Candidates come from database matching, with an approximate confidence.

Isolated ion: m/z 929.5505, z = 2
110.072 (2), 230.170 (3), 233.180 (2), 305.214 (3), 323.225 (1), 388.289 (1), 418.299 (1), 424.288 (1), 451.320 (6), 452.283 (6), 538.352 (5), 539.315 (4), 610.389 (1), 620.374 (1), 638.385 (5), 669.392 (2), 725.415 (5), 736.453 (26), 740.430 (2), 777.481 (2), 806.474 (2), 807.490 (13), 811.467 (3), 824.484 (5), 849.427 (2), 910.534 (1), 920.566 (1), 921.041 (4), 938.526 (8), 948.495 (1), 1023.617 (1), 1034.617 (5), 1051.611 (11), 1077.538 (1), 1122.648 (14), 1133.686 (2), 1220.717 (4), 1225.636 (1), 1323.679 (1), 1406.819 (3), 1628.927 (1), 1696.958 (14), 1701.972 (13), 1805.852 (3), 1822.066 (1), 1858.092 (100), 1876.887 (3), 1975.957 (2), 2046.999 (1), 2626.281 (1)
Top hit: (tmtpro)-FSVSVNIAPTSK(tmtpro)
Posterior probability: 0.99
PTMs: a TMTpro tag on the N-terminus and a TMTpro tag on K12
Error: +0.4 ppm
Intensity explained: 78%
Protein match: Inter-alpha-trypsin inhibitor heavy chain H3 (LOC103062259, A0A9F2RDP0)
Location: 138-149
Observed mass: 1857.086 Da
Residues whose order the peaks leave open: P9-T10
Marked peaks: y1+ 451.320, y2+ 538.352, y4+ 736.453, y5+ 807.490, y6+ 920.566, y7+ 1034.617, y8+ 1133.686, y9+ 1220.717, y11+ 1406.819, b1+ 452.283, b2+ 539.315, b3+ 638.385, b4+ 725.415, b5+ 824.484, b6+ 938.526, b7+ 1051.611, b8+ 1122.648, b3-H2O+ 620.374, b5-H2O+ 806.474, a1+ 424.288, a3+ 610.389, a6+ 910.534, a7+ 1023.617, precursor-NH3++ 921.041, precursor+ 1858.092, cleaved tag 305.214

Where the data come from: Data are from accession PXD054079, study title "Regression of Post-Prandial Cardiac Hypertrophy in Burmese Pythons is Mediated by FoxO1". Sample organism: Python bivittatus. Sample details: material: heart ventricle tissue; mixed: pooled feeding timepoints (TMT multiplex). The enzyme used for digestion was trypsin. MS used: Q Exactive HF-X. The peak lists were processed by MaxQuant, which moves fragments of known charge to their 1+ m/z.